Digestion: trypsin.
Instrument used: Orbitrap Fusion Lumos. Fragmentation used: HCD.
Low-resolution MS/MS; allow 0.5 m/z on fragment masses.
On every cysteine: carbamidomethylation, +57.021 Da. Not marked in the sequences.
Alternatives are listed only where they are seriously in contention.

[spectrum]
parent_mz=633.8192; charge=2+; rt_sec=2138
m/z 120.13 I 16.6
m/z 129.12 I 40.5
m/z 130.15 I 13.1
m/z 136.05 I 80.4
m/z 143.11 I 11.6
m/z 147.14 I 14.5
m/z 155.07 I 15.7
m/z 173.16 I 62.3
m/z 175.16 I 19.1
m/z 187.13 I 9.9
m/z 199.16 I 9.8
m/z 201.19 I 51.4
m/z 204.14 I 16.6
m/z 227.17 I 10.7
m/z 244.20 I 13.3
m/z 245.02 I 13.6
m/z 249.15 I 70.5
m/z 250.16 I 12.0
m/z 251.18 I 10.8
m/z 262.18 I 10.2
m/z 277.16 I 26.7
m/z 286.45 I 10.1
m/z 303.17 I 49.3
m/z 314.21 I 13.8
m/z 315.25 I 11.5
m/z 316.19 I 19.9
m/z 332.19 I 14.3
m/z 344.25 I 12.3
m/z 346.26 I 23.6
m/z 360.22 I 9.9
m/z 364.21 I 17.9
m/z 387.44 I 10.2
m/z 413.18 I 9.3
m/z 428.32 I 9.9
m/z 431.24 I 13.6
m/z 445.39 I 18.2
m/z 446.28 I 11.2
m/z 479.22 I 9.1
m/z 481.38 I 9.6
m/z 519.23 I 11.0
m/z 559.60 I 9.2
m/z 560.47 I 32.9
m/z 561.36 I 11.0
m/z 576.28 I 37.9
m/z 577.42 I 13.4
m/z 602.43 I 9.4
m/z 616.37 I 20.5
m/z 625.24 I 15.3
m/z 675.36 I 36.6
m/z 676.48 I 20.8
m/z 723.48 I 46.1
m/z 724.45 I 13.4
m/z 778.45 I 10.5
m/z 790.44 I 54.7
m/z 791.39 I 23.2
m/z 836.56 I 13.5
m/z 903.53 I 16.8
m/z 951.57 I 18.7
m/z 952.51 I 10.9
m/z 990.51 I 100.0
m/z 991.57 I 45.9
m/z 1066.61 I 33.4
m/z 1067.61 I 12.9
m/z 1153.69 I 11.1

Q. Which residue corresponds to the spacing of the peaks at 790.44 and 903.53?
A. Difference 113.09, in line with leucine or isoleucine (L/I) (residue mass 113.08).

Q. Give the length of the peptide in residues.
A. Number of residues: 11.

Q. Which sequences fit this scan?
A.
  IYSIDVGTDQR | 99%

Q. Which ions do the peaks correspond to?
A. 136.05 -> imm. Y, 175.16 -> y1, 249.15 -> a2, 277.16 -> b2, 303.17 -> y2, 346.26 -> b3-H2O, 364.21 -> b3, 519.23 -> y4, 576.28 -> y5, 675.36 -> y6, 676.48 -> y6 iso1, 790.44 -> y7, 791.39 -> y7 iso1, 903.53 -> y8, 990.51 -> y9, 991.57 -> y9 iso1, 1153.69 -> y10

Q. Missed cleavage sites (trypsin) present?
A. Zero.

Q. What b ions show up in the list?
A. b2 and b3.